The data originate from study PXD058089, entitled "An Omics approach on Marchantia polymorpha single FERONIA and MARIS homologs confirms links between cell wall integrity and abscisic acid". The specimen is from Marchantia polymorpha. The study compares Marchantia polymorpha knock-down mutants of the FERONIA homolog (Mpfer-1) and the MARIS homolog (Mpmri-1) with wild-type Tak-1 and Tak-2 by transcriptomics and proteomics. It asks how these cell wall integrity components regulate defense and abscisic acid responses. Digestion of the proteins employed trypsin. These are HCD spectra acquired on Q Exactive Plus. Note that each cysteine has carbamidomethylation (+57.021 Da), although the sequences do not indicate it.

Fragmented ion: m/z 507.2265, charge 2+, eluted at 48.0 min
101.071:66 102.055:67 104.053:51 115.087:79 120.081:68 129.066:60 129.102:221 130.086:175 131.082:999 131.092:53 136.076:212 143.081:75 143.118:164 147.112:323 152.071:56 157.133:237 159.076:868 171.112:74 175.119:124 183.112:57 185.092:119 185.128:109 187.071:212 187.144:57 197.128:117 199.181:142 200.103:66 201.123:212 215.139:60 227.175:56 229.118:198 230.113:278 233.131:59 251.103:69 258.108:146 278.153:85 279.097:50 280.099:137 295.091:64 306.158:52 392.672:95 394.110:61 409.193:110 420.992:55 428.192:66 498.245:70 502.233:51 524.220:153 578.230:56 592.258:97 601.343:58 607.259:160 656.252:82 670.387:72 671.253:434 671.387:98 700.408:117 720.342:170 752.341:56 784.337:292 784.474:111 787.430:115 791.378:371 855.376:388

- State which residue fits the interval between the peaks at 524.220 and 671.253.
  The two peaks differ by 147.033; this matches methionine (M) with oxidation, residue mass 147.035.

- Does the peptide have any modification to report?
  Yes, record oxidation on M5.

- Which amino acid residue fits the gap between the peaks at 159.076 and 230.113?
  gap=71.037; residue=alanine (A); residue mass=71.037

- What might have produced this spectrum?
  SAALM(+15.99)DMMK
Confidence: firm, 99%

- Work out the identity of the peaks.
  147.11 y1, 278.15 y2, 409.19 y3, 524.22 y4, 671.25 y5, 784.34 y6, 392.67 y6 2+, 855.38 y7, 428.19 y7 2+, 159.08 b2, 230.11 b3, 129.10 y1-H2O, 130.09 y1-NH3, 607.26 y5-CH4SO, 720.34 y6-CH4SO, 791.38 y7-CH4SO, 131.08 a2, 115.09 int(AA-CO), 143.08 int(AA), 157.13 int(AL-CO), 185.13 int(AL), 394.11 int(M(+15.99)DM), 104.05 imm M

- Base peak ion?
  m/z 131.082 is assigned as a2, that is, the first 2 residues (SA), charge 1+, minus CO.

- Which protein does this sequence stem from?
  SCP2 domain-containing protein (AXG93_4368s1440, A0A176VXZ7), residues 16 to 24; number of other genes with the same peptide: 1.